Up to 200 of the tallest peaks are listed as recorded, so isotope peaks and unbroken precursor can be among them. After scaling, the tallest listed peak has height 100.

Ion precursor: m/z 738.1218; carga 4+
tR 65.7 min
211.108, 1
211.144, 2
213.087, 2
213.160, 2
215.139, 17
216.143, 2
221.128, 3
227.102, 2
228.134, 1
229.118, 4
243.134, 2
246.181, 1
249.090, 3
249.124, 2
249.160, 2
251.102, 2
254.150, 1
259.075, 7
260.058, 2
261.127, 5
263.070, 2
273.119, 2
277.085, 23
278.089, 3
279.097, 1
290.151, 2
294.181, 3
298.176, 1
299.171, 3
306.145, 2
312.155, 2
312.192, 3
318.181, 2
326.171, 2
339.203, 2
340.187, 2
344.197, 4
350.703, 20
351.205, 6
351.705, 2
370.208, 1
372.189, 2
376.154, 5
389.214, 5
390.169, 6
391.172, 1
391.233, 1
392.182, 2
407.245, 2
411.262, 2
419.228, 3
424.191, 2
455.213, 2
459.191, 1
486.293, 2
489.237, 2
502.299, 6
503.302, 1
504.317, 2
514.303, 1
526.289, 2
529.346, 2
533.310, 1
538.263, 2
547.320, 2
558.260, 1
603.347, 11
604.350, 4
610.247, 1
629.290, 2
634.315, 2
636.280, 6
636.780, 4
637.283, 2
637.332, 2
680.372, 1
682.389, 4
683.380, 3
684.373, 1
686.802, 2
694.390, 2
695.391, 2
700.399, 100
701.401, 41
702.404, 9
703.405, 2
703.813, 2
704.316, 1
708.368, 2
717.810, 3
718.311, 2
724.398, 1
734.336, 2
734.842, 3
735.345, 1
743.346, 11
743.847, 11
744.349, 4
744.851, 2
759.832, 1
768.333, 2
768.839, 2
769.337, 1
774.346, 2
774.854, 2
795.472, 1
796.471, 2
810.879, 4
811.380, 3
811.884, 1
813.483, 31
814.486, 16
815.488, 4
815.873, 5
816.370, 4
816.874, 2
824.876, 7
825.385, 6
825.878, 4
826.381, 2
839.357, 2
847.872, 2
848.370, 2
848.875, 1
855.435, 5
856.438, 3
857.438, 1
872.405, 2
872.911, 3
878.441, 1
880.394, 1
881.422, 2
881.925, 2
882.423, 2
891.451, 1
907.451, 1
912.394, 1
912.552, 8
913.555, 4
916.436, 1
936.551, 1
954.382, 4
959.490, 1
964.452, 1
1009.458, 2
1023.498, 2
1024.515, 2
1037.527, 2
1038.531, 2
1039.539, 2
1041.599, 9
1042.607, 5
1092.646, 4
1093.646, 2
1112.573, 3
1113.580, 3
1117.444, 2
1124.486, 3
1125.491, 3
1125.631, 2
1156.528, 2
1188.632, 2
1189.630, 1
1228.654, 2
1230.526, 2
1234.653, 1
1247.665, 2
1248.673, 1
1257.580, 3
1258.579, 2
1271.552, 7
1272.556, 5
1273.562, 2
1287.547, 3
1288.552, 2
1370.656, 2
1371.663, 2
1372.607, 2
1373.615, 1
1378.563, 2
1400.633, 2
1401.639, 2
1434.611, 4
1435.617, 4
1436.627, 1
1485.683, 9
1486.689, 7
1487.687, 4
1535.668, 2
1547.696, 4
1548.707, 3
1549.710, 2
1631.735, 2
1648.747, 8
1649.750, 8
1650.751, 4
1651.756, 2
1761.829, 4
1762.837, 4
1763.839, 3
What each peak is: [(389.21, "y3 +VDR"), (502.30, "y4 +I"), (603.35, "y5 +T"), (700.40, "y6 +P"), (350.70, "y6++"), (813.48, "y7 +L"), (407.25, "y7++"), (912.55, "y8 +V"), (1041.60, "y9 +E"), (1188.63, "y10 +M(ox)"), (215.14, "b2 +LT"), (419.23, "b4 +FG"), (1257.58, "b11"), (629.29, "b11++"), (1370.66, "b12 +I"), (1485.68, "b13 +D"), (743.35, "b13++"), (1648.75, "b14 +Y"), (824.88, "b14++"), (1761.83, "b15 +L"), (881.42, "b15++"), (273.12, "y2-NH3"), (372.19, "y3-NH3"), (682.39, "y6-H2O"), (795.47, "y7-H2O"), (344.20, "b3-H2O"), (514.30, "b5-H2O"), (734.34, "b13-H2O++"), (1631.74, "b14-NH3"), (815.87, "b14-H2O++"), (872.41, "b15-H2O++"), (872.91, "b15-NH3++"), (391.23, "a4"), (211.14, "internal LP"), (213.16, "internal VL"), (221.13, "internal TF-CO"), (229.12, "internal DI"), (243.13, "internal IE"), (249.09, "internal M(ox)E-CO"), (249.12, "internal TF"), (251.10, "internal DY-CO"), (259.08, "internal M(ox)E-H2O"), (261.13, "internal LM(ox)"), (277.09, "internal M(ox)E"), (279.10, "internal DY"), (294.18, "internal LPT-H2O"), (306.15, "internal TFG"), (312.19, "internal LPT"), (318.18, "internal FGI"), (376.15, "internal M(ox)EV"), (390.17, "internal LM(ox)E"), (392.18, "internal IDY"), (411.26, "internal VLPT"), (424.19, "internal YLM(ox)"), (489.24, "internal LM(ox)EV"), (526.29, "internal PTIVD"), (216.14, "b2 isotope"), (278.09, "internal M(ox)E isotope"), (351.21, "y6++ isotope"), (351.71, "y6++ 2nd isotope"), (391.17, "internal LM(ox)E isotope"), (503.30, "y4 isotope"), (604.35, "y5 isotope"), (701.40, "y6 isotope"), (702.40, "y6 2nd isotope"), (703.41, "y6 3rd isotope"), (734.84, "b13-H2O++ isotope"), (735.35, "b13-H2O++ 2nd isotope"), (743.85, "b13++ isotope"), (744.35, "b13++ 2nd isotope"), (744.85, "b13++ 3rd isotope"), (814.49, "y7 isotope"), (815.49, "y7 2nd isotope"), (816.37, "b14-H2O++ isotope"), (816.87, "b14-H2O++ 2nd isotope"), (881.93, "b15++ isotope"), (882.42, "b15++ 2nd isotope"), (913.56, "y8 isotope"), (1042.61, "y9 isotope"), (1189.63, "y10 isotope"), (1258.58, "b11 isotope"), (1371.66, "b12 isotope"), (1486.69, "b13 isotope"), (1487.69, "b13 2nd isotope"), (1649.75, "b14 isotope"), (1650.75, "b14 2nd isotope"), (1651.76, "b14 3rd isotope"), (1762.84, "b15 isotope"), (1763.84, "b15 2nd isotope")]
Possible peptides:
1) LTFGIENTHEDIDYLM(ox)EVLPTIVDR (very strong, 99%)
Calculated monoisotopic mass: 2948.4477 Da
Error: +3.5 ppm
Matched intensity: 70%
Source protein: Cysteine desulfurase IscS (iscS, A3DDC6)
Residues the ladder does not order: L1-T2, F3-G4, I5-D11, V23-R25

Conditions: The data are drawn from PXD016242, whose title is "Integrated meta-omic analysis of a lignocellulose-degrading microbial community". Experimental condition: organism: SEM1b microbial consortium (Ruminiclostridium thermocellum, Coprothermobacter proteolyticus, Methanothermobacter thermautotrophicus and others); material: cells from culture; medium: spruce cellulose medium; time: 23 h. The proteins were cleaved with trypsin. MS2 spectra: HCD, acquired on Q Exactive.